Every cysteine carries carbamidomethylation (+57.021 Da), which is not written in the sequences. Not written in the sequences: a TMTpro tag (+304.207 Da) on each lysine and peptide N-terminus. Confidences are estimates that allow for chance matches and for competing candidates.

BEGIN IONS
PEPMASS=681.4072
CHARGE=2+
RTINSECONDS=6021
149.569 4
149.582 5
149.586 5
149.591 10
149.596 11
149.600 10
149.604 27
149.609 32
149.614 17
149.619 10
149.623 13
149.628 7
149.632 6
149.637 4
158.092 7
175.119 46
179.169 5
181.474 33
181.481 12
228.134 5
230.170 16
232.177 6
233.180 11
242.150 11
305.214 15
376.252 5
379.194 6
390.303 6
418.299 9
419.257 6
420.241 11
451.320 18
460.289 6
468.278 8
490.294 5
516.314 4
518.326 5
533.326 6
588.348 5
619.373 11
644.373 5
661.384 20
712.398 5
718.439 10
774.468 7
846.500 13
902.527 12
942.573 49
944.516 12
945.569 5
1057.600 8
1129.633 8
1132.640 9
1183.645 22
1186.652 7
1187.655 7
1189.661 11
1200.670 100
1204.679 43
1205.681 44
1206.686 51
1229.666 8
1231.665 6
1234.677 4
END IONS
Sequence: LNSVQVLER
Probability: 90%
PTMs: only the fixed ones; Calculated monoisotopic mass: 1360.7999 Da; Mass error: -0.0 ppm; Matched intensity: 16%; Bond coverage: 6 of 8
What each peak is:
y1: 175.119
cleaved tag: 305.214
b5: 846.500
y8: 944.516
b3: 619.373
b4: 718.439
b1: 418.299
y1-NH3: 158.092
a1: 390.303
b6: 945.569
y5: 644.373
y4: 516.314
Likely interfering peptide: DIQIQVMGR/2 at m/z 682.39, with b2 533.326, b3 661.384, b4 774.468, b5 902.527, b7 1132.640, b8 1189.661

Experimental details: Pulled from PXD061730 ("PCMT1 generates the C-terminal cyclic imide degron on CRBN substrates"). Organisms in this study: Homo sapiens and Mus musculus. Recorded for this sample: run type: fraction series; material: hippocampus; tmt channels: wild type and Crbn knockout mice (4 each); fraction: 10. The proteins had been digested by trypsin. Fragmentation: HCD; instrument: Orbitrap Eclipse.